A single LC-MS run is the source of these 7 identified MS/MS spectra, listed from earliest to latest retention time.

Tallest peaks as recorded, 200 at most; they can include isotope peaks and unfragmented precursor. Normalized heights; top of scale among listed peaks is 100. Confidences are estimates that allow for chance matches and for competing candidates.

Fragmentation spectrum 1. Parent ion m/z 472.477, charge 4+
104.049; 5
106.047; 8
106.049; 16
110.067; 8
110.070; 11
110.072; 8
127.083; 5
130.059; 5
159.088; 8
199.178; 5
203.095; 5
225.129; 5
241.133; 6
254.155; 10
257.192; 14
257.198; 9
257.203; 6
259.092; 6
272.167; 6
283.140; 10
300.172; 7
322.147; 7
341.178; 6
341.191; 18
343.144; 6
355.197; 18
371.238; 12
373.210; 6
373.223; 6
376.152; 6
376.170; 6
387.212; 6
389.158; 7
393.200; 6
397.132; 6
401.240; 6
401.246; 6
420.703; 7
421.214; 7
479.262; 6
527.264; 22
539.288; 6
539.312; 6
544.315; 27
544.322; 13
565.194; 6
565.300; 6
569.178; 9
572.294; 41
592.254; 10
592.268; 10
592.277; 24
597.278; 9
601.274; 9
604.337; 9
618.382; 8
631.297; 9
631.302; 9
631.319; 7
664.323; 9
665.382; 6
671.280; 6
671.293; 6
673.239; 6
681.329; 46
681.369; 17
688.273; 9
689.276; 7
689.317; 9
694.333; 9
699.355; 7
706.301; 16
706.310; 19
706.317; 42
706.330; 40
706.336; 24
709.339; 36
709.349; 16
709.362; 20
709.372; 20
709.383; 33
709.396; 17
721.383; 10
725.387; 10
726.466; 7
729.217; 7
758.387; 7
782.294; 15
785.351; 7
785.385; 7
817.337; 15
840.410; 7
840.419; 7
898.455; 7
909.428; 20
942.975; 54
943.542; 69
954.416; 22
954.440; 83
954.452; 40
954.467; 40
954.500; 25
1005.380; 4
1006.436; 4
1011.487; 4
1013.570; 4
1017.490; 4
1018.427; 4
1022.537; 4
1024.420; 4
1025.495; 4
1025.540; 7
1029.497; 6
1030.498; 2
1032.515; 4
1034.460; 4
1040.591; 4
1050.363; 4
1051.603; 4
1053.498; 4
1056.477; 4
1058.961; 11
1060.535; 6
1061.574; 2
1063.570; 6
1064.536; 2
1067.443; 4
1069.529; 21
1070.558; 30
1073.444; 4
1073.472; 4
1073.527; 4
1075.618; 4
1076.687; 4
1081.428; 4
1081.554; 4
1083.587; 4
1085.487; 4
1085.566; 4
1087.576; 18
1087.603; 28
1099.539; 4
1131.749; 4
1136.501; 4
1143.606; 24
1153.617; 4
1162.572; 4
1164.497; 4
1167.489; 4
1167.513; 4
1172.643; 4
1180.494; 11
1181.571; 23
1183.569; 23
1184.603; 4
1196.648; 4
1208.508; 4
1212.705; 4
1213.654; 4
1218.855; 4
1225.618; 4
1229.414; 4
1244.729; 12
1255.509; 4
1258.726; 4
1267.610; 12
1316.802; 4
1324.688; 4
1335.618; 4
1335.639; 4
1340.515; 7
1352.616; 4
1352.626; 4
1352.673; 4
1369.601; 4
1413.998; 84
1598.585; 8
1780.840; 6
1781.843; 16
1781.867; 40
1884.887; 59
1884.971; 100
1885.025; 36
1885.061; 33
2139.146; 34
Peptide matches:
* GRLNMHMNVQNGKWDS (confident, 99%)
Cleavages seen: 9 of 15 | Source protein: Amyloid-beta precursor protein (APP, P05067)
Assignments: 106.049 [y1]; 110.072 [H immonium]; 420.703 [b7²⁺]; 527.264 [b9²⁺]; 572.294 [b5]; 592.277 [y5]; 681.369 [a6]; 706.317 [y6]; 709.362 [b6]; 817.337 [y7-NH3]; 840.410 [b7]; 954.440 [b8]; 1029.497 [y9-H2O]; 1030.498 [y9-H2O+i]; 1053.498 [b9]; 1181.571 [b10]; 1335.618 [b12-NH3]; 1352.626 [b12]; 1781.843 [b15]

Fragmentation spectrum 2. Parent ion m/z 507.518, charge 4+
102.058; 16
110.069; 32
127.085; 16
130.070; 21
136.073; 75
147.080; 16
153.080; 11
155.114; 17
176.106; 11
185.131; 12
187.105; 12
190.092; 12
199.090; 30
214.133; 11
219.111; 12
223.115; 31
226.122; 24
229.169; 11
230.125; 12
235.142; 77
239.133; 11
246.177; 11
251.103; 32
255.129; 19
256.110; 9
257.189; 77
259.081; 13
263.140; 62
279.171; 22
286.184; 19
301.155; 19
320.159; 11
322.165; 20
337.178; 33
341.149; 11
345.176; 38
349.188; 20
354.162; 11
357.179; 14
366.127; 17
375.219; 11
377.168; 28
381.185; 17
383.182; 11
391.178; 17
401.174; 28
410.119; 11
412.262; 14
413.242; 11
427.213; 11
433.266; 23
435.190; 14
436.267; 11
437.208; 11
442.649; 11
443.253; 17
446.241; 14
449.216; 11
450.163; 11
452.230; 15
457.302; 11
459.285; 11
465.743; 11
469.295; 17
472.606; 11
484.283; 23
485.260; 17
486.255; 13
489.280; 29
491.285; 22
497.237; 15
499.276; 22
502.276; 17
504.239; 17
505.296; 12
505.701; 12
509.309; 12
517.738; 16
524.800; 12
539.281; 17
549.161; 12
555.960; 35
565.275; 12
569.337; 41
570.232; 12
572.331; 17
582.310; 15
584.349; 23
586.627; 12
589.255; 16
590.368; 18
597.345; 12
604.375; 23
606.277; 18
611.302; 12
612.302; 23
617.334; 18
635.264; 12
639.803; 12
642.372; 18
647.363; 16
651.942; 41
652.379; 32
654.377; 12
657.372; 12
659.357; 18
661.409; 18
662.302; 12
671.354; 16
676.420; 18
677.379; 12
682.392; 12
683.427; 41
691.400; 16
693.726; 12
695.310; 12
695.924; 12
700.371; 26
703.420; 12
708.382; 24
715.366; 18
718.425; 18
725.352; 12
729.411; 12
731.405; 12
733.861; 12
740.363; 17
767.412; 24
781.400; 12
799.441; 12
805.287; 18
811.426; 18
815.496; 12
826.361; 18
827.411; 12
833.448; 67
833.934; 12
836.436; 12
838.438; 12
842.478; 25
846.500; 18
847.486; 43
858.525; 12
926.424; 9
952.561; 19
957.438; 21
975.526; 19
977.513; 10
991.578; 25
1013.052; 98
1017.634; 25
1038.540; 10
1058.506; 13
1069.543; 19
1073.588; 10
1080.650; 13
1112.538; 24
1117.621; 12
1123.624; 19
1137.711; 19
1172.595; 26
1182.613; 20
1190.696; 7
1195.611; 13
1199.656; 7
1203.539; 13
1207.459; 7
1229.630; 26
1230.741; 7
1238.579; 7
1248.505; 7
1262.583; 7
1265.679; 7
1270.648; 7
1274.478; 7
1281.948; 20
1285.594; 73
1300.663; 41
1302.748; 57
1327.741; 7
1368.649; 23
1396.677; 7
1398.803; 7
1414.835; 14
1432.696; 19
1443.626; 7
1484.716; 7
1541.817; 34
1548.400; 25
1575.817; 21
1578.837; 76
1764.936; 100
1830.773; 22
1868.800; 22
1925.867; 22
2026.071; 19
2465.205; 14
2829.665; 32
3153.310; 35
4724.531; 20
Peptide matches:
* VYVSYDYGKSFKKISDK (confident, 99%)
Cleavages seen: 11 of 16 | Source protein: Sortilin-related receptor (SORL1, Q92673)
Assignments: 136.073 [Y immonium]; 223.115 [y4-NH3²⁺]; 235.142 [a2]; 263.140 [b2]; 349.188 [y3]; 433.266 [y7²⁺]; 472.606 [y12³⁺]; 555.960 [y14³⁺]; 569.337 [y10²⁺]; 572.331 [y5-H2O]; 590.368 [y5]; 612.302 [b5]; 642.372 [y11-NH3²⁺]; 708.382 [y12²⁺]; 718.425 [y6]; 781.400 [y13-NH3²⁺]; 833.448 [y14²⁺]; 847.486 [y7-H2O]; 952.561 [y8]; 1058.506 [b9-NH3]; 1080.650 [y9]; 1137.711 [y10]; 1578.837 [y13]; 1764.936 [y15]

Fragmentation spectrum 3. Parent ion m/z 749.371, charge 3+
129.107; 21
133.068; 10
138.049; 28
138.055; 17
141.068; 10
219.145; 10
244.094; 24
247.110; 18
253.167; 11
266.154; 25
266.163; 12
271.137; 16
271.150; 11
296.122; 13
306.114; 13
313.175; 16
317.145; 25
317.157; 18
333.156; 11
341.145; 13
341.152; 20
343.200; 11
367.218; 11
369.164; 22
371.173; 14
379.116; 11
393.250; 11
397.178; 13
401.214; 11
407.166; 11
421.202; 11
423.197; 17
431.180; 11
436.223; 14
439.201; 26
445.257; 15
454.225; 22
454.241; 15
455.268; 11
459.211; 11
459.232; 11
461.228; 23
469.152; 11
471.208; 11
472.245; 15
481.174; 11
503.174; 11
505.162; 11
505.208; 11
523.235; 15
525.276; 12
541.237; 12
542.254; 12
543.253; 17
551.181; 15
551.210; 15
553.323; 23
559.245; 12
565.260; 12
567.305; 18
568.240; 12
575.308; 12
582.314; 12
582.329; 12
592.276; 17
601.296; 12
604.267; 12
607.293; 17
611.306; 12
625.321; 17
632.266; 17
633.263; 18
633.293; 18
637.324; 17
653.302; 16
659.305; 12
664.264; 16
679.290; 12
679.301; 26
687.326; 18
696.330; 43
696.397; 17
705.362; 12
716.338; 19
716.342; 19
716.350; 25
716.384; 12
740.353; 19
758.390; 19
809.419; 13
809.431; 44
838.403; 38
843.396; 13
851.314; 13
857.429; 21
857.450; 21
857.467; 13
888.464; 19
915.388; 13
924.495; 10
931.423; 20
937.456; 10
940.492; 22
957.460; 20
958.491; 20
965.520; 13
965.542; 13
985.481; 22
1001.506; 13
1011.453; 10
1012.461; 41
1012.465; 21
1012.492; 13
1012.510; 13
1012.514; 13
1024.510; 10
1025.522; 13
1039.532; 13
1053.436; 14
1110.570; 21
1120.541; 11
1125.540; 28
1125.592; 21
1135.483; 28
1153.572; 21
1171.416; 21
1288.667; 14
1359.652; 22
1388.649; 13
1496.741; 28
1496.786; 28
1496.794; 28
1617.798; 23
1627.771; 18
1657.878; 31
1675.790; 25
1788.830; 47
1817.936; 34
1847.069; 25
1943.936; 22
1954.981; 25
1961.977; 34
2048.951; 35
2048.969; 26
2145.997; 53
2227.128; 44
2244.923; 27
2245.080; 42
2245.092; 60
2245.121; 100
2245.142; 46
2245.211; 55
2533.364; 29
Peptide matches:
* VPSSSLGTQTYICNVNHKPSN (confident, 99%)
Cleavages seen: 12 of 20
Assignments: 266.154 [b3-H2O]; 317.145 [y3]; 445.257 [y4]; 565.260 [y5-NH3]; 582.314 [y5]; 679.301 [y6-NH3]; 696.330 [y6]; 716.342 [y20³⁺]; 838.403 [y15²⁺]; 857.429 [b9]; 940.492 [b10-H2O]; 958.491 [b10]; 1012.461 [y9]; 1025.522 [y19²⁺]; 1125.540 [y10]; 1675.790 [y15]; 1788.830 [y16]

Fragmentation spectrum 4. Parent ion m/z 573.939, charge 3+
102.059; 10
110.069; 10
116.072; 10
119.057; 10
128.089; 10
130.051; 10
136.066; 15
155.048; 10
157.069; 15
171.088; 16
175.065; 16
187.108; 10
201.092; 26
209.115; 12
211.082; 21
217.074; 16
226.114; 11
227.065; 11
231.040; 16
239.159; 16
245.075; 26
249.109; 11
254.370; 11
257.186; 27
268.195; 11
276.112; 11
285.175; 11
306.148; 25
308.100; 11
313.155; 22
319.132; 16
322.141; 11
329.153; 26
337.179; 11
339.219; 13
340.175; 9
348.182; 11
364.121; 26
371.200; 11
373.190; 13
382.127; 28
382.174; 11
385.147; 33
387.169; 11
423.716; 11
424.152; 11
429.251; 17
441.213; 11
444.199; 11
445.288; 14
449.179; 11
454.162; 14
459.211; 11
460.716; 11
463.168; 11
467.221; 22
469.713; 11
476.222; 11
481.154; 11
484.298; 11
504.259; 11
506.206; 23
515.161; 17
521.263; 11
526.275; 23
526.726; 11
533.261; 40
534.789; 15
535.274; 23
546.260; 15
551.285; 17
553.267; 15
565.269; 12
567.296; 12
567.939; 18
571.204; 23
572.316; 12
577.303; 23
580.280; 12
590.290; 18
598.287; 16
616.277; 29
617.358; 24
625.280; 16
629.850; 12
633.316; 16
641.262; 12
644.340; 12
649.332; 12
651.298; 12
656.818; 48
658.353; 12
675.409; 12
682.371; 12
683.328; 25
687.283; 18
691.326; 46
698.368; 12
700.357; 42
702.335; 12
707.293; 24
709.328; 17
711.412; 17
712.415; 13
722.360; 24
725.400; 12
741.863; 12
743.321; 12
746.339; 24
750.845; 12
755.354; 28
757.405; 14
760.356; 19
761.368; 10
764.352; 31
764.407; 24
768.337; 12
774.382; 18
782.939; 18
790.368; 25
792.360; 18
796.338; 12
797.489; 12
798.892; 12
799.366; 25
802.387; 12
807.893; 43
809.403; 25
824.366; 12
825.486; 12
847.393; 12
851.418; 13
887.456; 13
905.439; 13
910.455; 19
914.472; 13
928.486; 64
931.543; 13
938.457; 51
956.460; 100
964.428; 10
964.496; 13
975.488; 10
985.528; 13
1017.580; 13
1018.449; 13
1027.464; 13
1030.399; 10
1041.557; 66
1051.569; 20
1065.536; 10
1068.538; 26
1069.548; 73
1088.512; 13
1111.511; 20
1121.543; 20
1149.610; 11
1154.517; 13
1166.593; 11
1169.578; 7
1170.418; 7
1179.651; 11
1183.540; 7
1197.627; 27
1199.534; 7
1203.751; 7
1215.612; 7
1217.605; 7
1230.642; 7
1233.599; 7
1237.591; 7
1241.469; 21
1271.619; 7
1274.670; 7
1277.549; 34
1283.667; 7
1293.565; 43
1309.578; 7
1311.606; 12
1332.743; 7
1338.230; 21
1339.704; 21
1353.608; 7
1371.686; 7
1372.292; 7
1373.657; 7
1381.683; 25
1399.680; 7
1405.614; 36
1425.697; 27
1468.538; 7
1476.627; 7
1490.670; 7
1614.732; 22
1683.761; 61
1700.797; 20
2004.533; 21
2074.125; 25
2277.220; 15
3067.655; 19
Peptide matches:
* EDHLRASFLQDSQSS (confident, 99%)
Cleavages seen: 11 of 14 | Source protein: Macrophage-expressed gene 1 protein (MPEG1, Q2M385)
Assignments: 102.059 [a1]; 110.069 [H immonium]; 175.065 [y2-H2O]; 217.074 [a2]; 227.065 [b2-H2O]; 245.075 [b2]; 306.148 [internal ASF]; 364.121 [b3-H2O]; 382.127 [b3]; 469.713 [b8-H2O²⁺]; 526.275 [b9-H2O²⁺]; 535.274 [b9²⁺]; 567.939 [precursor-H2O³⁺]; 590.290 [b10-H2O²⁺]; 633.316 [b5-H2O]; 651.298 [b5]; 656.818 [b11²⁺]; 691.326 [b12-H2O²⁺]; 700.357 [b12²⁺]; 722.360 [b6]; 746.339 [y7-H2O]; 755.354 [b13-H2O²⁺]; 764.352 [y7]; 792.360 [b7-NH3]; 798.892 [b14-H2O²⁺]; 799.366 [b14-NH3²⁺]; 807.893 [b14²⁺]; 809.403 [b7]; 938.457 [b8-H2O]; 956.460 [b8]; 1041.557 [a9]; 1051.569 [b9-H2O]; 1069.548 [b9]; 1197.627 [b10]; 1371.686 [a12]; 1381.683 [b12-H2O]; 1399.680 [b12]; 1614.732 [b14]

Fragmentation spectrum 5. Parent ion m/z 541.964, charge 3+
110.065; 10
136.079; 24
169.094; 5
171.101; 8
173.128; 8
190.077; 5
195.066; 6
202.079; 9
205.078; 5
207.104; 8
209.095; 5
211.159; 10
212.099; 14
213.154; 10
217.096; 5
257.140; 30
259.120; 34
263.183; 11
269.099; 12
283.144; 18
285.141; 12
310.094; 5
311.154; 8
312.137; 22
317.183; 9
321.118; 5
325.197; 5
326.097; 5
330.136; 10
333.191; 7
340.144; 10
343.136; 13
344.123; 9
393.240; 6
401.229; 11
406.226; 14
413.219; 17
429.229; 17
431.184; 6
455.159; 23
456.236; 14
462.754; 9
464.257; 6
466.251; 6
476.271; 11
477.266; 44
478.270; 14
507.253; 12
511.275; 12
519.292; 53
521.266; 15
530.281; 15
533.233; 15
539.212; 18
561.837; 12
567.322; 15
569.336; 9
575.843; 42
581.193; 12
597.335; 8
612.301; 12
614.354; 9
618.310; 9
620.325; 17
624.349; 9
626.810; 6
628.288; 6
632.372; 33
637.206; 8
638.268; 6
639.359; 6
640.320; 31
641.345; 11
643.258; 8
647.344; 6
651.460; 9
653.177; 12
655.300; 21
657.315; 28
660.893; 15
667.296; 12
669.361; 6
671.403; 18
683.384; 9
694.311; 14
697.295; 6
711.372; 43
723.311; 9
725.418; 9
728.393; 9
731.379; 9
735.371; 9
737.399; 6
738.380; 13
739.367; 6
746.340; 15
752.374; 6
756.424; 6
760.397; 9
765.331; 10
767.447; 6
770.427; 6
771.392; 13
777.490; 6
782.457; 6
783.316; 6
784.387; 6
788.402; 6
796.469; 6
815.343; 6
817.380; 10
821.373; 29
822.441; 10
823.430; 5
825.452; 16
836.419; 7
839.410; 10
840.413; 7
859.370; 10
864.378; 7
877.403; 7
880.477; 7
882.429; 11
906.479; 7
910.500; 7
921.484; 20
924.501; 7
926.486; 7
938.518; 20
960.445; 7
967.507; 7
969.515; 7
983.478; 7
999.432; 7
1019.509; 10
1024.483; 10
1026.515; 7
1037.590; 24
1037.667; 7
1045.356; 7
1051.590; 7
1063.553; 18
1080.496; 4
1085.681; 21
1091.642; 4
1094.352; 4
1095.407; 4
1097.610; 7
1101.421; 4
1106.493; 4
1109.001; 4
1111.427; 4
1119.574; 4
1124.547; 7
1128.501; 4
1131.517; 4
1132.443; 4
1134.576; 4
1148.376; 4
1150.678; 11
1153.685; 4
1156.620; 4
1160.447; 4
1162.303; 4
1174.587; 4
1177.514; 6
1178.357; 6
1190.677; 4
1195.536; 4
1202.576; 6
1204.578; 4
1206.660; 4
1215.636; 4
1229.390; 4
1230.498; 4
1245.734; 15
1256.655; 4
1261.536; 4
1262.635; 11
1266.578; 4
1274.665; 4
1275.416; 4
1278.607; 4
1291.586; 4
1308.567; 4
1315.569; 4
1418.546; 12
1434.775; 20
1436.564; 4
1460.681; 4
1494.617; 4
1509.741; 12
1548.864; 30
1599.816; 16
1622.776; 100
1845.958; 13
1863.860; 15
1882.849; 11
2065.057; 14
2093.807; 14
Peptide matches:
* DGKKNNPAIVIIGNNG (probable, 90%)
Cleavages seen: 9 of 15 | Source protein: Protein ERGIC-53 (LMAN1, P49257)
Assignments: 190.077 [y2]; 283.144 [b3-H2O]; 343.136 [y4-H2O]; 344.123 [y4-NH3]; 413.219 [b8²⁺]; 519.292 [b10²⁺]; 567.322 [b11-NH3²⁺]; 575.843 [b11²⁺]; 632.372 [b12²⁺]; 640.320 [b6-NH3]; 657.315 [b6]; 660.893 [b13²⁺]; 669.361 [y7-NH3]; 782.457 [y8-NH3]; 825.452 [b8]; 921.484 [b9-NH3]; 938.518 [b9]; 1037.590 [b10]; 1150.678 [b11]; 1245.734 [b12-H2O]; 1434.775 [b14]; 1548.864 [b15]

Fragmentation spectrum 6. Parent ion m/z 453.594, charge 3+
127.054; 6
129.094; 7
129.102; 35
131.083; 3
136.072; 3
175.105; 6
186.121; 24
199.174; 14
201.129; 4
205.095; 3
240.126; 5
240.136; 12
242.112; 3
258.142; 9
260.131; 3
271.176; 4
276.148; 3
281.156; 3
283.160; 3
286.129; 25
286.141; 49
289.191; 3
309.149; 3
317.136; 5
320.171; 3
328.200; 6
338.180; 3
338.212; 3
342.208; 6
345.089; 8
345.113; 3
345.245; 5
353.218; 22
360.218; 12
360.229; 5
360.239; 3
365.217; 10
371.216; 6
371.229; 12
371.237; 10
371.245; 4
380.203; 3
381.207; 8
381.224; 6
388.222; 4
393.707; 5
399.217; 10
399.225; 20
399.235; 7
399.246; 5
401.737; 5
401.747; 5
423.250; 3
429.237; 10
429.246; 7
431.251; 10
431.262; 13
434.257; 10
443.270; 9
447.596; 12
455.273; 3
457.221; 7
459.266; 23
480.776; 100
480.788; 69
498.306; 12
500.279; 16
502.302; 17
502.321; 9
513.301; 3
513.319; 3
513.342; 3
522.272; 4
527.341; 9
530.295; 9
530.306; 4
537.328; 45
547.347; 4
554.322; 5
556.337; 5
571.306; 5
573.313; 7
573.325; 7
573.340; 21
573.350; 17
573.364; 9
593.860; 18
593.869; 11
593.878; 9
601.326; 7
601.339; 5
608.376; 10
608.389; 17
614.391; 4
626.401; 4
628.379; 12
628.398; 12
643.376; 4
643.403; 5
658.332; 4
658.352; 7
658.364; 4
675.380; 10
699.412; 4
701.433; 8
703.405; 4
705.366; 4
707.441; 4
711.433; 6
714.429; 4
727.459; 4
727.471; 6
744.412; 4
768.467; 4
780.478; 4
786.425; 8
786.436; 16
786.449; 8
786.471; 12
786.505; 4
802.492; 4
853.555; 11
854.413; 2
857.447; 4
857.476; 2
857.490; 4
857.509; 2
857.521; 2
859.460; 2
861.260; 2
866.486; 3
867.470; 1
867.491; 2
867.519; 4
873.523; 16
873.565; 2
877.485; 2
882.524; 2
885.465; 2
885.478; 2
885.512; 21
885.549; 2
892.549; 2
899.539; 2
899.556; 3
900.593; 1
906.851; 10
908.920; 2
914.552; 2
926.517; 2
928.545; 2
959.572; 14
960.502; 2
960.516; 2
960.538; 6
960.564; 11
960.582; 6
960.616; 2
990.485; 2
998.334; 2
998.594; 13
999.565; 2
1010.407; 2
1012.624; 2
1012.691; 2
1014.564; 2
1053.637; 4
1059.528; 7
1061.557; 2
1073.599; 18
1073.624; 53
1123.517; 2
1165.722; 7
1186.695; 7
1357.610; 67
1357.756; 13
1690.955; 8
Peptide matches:
* GDLISATKAAAGKVG (confident, 99%)
Cleavages seen: 11 of 14 | Source protein: Talin-1 (TLN1, Q9Y490)
Assignments: 175.105 [y2]; 258.142 [a3]; 271.176 [internal KAA]; 286.141 [b3]; 328.200 [internal AAGK]; 342.208 [internal DLI]; 360.229 [y4]; 371.229 [a4]; 381.207 [b4-H2O]; 388.222 [internal SATK]; 393.707 [b8²⁺]; 399.225 [b4]; 401.747 [y9²⁺]; 429.237 [b9²⁺]; 431.262 [y5]; 447.596 [precursor-H2O³⁺]; 480.776 [y11²⁺]; 500.279 [b11²⁺]; 502.302 [y6]; 537.328 [y12²⁺]; 573.340 [y7]; 593.860 [y13²⁺]; 658.352 [b7]; 701.433 [y8]; 786.436 [b8]; 802.492 [y9]; 857.490 [b9]; 873.523 [y10]; 928.545 [b10]; 960.538 [y11]; 999.565 [b11]; 1073.624 [y12]; 1186.695 [y13]

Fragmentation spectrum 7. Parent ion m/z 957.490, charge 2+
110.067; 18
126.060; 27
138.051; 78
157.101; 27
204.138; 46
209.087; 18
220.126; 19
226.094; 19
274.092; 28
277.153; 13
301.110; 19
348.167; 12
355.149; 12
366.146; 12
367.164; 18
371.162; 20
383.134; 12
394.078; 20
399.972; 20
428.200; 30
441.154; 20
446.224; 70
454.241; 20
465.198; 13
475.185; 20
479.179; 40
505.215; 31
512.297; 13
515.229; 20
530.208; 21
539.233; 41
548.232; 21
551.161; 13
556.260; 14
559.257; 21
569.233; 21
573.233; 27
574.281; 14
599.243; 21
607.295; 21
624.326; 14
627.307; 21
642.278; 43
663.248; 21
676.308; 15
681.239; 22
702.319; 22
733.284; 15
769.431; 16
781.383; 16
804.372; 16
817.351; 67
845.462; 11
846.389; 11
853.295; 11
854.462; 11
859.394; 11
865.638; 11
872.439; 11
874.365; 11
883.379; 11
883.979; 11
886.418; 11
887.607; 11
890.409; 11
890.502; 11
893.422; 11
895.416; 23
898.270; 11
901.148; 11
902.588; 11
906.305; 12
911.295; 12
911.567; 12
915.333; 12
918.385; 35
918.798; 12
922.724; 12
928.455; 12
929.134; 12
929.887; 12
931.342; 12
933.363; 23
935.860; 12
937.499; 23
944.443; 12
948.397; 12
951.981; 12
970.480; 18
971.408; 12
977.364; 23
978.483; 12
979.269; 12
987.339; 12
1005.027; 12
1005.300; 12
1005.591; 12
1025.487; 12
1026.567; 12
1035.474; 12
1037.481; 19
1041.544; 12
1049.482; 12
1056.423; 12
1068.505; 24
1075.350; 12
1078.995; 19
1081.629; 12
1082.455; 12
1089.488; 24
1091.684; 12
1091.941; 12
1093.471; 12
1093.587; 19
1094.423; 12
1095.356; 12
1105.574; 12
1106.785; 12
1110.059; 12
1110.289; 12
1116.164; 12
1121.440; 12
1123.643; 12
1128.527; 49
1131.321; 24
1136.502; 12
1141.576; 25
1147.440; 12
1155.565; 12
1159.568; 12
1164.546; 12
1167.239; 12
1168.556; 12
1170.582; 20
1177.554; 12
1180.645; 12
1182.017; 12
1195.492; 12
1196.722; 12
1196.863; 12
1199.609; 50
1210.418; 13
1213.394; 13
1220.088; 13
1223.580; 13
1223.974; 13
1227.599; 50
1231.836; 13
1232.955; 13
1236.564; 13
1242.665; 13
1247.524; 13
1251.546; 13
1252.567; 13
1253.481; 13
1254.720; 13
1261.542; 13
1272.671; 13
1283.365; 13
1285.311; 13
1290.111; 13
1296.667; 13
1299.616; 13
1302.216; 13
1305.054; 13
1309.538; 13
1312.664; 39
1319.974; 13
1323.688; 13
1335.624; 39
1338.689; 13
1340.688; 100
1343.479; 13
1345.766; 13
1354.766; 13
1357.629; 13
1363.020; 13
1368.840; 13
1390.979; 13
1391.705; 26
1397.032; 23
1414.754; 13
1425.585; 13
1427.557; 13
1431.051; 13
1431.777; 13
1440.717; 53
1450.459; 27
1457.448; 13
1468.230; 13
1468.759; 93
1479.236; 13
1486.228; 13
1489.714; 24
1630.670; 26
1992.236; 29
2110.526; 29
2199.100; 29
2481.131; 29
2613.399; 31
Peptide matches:
* DEREATDTPIVIQPASAT (probable, 90%)
Cleavages seen: 8 of 17 | Source protein: DnaJ homolog subfamily C member 5 (DNAJC5, Q9H3Z4)
Assignments: 428.200 [y5-H2O]; 446.224 [y5]; 530.208 [b4]; 556.260 [y6-H2O]; 574.281 [y6]; 702.319 [b6]; 769.431 [y8-NH3]; 817.351 [b7]; 918.385 [b8]; 1128.527 [b10]; 1199.609 [a11]; 1227.599 [b11]; 1296.667 [y13-NH3]; 1323.688 [b12-NH3]; 1340.688 [b12]; 1468.759 [b13]

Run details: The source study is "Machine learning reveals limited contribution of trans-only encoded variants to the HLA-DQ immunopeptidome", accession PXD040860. The specimen is from Homo sapiens. Conditions of this sample: run type: fraction series; strain: IHW09013; material: HLA-homozygous B lymphoblastoid cells; medium: RPMI with 15% fetal bovine serum and sodium pyruvate; extract: HLA-DQ-bound peptides (SPVL3 antibody affinity eluate); fraction: RP-HPLC fraction 19. No protease was used to prepare these peptides. The measurements were made on TripleTOF 5600.